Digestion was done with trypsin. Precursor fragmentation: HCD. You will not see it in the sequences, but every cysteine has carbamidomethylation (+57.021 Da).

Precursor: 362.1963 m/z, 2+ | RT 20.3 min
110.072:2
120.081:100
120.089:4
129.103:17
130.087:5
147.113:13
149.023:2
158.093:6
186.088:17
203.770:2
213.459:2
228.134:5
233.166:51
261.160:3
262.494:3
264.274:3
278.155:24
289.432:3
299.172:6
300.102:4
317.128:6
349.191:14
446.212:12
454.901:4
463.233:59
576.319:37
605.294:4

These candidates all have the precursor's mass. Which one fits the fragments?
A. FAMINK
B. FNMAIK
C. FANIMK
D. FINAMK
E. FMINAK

D
b and y ions with a match: 4 for A, 2 for B, 3 for C, 6 for D and 2 for E.

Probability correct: 99%
Peak assignments:
  120.081 imm. F
  129.103 y1-H2O
  130.087 y1-NH3
  147.113 y1
  158.093 internal-NA-CO
  186.088 internal-NA
  228.134 internal-IN
  233.166 a2
  261.160 b2
  278.155 y2
  299.172 internal-INA
  317.128 internal-NAM
  349.191 y3
  446.212 y4-NH3
  463.233 y4
  576.319 y5